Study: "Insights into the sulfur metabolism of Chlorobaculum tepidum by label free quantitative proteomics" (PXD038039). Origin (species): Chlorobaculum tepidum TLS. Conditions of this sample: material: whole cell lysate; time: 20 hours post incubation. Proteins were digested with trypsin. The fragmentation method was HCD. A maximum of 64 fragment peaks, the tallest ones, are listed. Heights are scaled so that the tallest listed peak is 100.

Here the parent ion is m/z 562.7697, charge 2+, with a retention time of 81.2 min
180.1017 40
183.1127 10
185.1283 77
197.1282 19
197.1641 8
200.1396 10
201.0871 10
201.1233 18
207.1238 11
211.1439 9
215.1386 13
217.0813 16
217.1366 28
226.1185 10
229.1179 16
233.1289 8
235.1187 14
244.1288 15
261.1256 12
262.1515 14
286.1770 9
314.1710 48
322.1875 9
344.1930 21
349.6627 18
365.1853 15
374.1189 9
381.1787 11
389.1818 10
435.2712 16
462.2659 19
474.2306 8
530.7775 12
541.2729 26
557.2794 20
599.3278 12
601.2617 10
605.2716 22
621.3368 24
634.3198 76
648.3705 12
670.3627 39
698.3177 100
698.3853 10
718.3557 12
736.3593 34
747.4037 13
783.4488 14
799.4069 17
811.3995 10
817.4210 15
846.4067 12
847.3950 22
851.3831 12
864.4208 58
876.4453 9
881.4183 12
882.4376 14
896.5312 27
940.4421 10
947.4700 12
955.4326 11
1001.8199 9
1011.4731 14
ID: LM(+15.99)QDGELFR, probability 90%
Formula: C48H77N13O16S | Calculated monoisotopic mass: 1123.5332 Da | Mass error: -7.4 ppm | Backbone bonds with an ion: 6 of 8 | Protein match: Glycosyl transferase (CT1882, Q8KBA7) | Location: 332-340 | Species: Chlorobaculum tepidum | Precursor neutral mass: 1123.525 Da | Residues whose order the peaks leave open: G5-E6, F8-R9
Fragment assignments: 197.1282 (b2-CH4SO) | 233.1289 (a2) | 261.1256 (b2) | 322.1875 (y2) | 389.1818 (b3) | 435.2712 (y3) | 530.7775 (parent-CH4SO²⁺) | 621.3368 (y5) | 718.3557 (y6-H2O) | 736.3593 (y6) | 846.4067 (y7-H2O) | 847.3950 (y7-NH3) | 864.4208 (y7) | 1011.4731 (y8)
Apparently also in the isolation window: IAELPGYSM(+15.99)K, 2+, precursor 562.78. Ions: 185.1283 (b2) | 314.1710 (b3) | 381.1787 (y3) | 601.2617 (y5) | 698.3177 (y6) | 811.3995 (y7) | 940.4421 (y8)